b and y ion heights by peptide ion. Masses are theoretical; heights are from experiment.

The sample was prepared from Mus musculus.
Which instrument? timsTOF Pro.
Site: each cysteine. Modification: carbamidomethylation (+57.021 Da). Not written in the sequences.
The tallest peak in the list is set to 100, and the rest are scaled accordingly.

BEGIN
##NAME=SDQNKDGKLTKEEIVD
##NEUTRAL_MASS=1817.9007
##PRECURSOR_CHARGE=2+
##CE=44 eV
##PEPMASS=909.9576
Peak m/z	int	label
346.197	66	y3
475.240	64	y4
688.290	58	b6
745.311	58	b7
873.406	27	b8
946.509	100	y8
1087.538	15	b10
END

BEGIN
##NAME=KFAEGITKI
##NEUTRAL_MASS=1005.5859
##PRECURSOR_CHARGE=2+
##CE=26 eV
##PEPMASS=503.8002
Peak m/z	int	label
361.245	86	y3
476.250	7	b4
531.350	14	y5
533.272	32	b5
646.356	100	b6
660.393	25	y6
731.430	57	y7
747.404	53	b7
875.499	33	b8
878.498	46	y8
END

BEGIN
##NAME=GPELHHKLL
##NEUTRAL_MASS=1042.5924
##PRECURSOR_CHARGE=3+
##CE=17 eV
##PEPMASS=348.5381
Peak m/z	int	label
373.281	17	y3
380.745	24	y6²⁺
397.208	3	b4
400.214	19	b7²⁺
445.266	100	y7²⁺
456.756	27	b8²⁺
493.793	29	y8²⁺
510.340	21	y4
534.267	10	b5
647.399	26	y5
671.326	4	b6
760.483	19	y6
889.525	21	y7
END

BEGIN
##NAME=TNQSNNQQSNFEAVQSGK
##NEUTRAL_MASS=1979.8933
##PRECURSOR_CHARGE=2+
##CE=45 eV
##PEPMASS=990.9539
Peak m/z	int	label
344.156	17	b3
419.225	37	y4
431.188	18	b4
518.293	6	y5
545.231	13	b5
589.330	100	y6
659.274	29	b6
718.373	52	y7
787.333	15	b7
865.441	32	y8
915.391	63	b8
979.484	8	y9
1002.424	15	b9
1066.516	18	y10
END

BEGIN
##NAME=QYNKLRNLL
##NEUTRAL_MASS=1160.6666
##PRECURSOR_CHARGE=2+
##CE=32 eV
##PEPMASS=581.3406
Peak m/z	int	label
406.172	39	b3
515.330	75	y4
534.267	65	b4
628.414	100	y5
647.351	11	b5
756.509	24	y6
803.452	9	b6
870.552	66	y7
917.495	22	b7
1033.615	33	y8
END

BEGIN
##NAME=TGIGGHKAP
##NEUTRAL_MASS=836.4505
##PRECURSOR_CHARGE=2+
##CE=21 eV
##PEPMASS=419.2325
Peak m/z	int	label
315.203	32	y3
329.182	28	b4
452.262	29	y4
509.283	28	y5
523.262	53	b6
566.305	87	y6
651.357	34	b7
679.389	39	y7
722.394	100	b8
736.410	13	y8
END

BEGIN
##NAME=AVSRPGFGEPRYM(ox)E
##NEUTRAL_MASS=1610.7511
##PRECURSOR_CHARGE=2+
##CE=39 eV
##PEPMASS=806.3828
Peak m/z	int	label
295.096	12	y2
414.246	68	b4
458.159	88	y3
711.313	100	y5
897.377	71	y7
901.453	92	b9
END

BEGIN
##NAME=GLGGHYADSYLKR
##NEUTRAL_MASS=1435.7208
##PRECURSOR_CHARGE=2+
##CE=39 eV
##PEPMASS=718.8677
Peak m/z	int	label
416.298	56	y3
422.215	62	b5
579.361	47	y4
585.278	57	b6
666.393	79	y5
771.342	62	b8
781.420	60	y6
852.457	100	y7
1015.521	52	y8
END

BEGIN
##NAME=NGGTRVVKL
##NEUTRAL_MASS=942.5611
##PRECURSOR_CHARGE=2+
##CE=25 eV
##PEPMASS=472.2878
Peak m/z	int	label
330.141	6	b4
359.265	6	y3
458.334	4	y4
486.242	15	b5
585.310	25	b6
614.435	8	y5
684.379	100	b7
715.482	11	y6
772.504	27	y7
812.474	28	b8
829.525	35	y8
END

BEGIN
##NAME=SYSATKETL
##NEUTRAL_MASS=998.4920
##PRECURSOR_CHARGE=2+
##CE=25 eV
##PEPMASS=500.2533
Peak m/z	int	label
338.135	60	b3
490.287	100	y4
591.335	66	y5
662.372	58	y6
749.404	89	y7
767.357	38	b7
868.405	38	b8
912.467	49	y8
END